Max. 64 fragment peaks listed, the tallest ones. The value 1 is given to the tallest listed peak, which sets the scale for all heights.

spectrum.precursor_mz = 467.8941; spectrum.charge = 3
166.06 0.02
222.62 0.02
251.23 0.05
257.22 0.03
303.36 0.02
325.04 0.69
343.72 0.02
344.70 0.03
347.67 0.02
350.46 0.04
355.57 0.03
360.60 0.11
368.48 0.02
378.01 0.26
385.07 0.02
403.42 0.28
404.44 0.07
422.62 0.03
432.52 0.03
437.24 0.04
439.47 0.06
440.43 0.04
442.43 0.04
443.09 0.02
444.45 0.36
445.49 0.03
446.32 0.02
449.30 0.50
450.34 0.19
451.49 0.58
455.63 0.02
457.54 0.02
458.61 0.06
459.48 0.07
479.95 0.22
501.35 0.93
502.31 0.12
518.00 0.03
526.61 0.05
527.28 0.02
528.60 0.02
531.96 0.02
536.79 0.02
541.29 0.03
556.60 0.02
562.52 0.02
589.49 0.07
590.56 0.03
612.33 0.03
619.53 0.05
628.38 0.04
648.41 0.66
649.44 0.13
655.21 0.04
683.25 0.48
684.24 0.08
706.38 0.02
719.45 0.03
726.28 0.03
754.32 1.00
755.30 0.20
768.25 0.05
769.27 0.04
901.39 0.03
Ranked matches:
  YWLC[Methylthio]AAFGPSIK 99%
Modifications: methylthio (MMTS) blocking on C4; Precursor error: -1.2 ppm; Explained intensity: 72%; Protein match: Small ribosomal subunit protein RACK1 (BEMITA_LOCUS9236, A0A9P0AFK3); Residues: 248-259; Observed mass: 1400.660 Da; Stretches of unproven order: Y1-C4, P9-I11
Fragment assignments:
754.32	b6
501.35	y5
325.04	y6 2+
648.41	y6
451.49	b7 2+
683.25	b5
444.45	y4
378.01	b6 2+
479.95	b8 2+
755.30	b6 13C
649.44	y6 13C
502.31	y5 13C
360.60	y7 2+
684.24	b5 13C
251.23	y5 2+
628.38	b11 2+
445.49	y4 13C
901.39	b7
719.45	y7
612.33	b4

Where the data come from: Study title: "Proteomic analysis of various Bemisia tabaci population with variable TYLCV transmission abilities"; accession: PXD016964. Source species: Bemisia tabaci. Conditions of this sample: material: whole adult insects; medium: cotton seedlings. enzyme=trypsin. The instrument was LTQ Orbitrap Velos. Fragment m/z values are accurate only to about 0.5.